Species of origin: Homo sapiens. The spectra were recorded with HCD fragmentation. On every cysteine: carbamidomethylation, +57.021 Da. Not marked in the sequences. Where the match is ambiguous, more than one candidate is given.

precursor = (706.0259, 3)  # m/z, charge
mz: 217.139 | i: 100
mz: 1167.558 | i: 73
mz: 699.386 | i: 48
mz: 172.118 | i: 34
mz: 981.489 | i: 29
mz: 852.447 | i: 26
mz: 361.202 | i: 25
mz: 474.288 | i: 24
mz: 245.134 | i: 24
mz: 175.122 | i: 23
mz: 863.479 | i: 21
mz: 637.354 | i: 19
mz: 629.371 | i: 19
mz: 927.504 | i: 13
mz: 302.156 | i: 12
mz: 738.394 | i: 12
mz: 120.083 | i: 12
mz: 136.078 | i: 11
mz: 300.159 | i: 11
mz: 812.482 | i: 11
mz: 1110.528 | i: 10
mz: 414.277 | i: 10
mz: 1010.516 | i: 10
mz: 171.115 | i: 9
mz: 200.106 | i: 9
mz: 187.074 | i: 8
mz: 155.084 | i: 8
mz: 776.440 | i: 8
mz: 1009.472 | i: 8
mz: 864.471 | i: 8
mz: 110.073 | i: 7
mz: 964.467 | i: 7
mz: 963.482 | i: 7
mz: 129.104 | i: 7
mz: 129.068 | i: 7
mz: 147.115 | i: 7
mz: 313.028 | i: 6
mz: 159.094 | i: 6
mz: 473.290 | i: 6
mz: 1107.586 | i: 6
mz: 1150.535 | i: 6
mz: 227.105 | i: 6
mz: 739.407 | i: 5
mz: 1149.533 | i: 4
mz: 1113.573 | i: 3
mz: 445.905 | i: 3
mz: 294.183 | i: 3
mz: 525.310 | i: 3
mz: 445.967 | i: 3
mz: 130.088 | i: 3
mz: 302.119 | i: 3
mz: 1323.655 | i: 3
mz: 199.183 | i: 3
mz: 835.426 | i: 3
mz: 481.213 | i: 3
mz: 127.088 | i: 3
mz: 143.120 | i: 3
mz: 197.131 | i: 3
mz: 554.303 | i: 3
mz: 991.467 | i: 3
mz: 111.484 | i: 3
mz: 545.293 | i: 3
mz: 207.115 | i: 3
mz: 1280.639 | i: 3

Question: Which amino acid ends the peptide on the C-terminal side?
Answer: R, that is, arginine.

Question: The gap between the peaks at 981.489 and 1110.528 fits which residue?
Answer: Subtraction gives 129.039, which matches the residue mass of glutamate (E) (129.043).

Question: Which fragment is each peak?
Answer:
175.122: y1
361.202: y2
474.288: y3
637.354: y4
738.394: y5
852.447: y6
981.489: y7
1110.528: y8
1167.558: y9
1280.639: y10
835.426: y6-NH3
963.482: y7-H2O
964.467: y7-NH3
1149.533: y9-H2O
1150.535: y9-NH3
300.159: LGE internal
302.156: MLG internal
136.078: imm(Y)
159.094: imm(W)

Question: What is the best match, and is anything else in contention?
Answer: KVLYSNMLGEENTYLWR (very high, 99%)

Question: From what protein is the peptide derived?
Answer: Solute carrier family 25 member 3 (SLC25A3, Q00325), residues 145 to 161.

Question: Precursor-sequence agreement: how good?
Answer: The calculated m/z is 706.0226, so the error is +4.7 ppm.

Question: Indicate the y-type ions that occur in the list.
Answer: y1, y2, y3, y4, y5, y6, y7, y8, y9 and y10.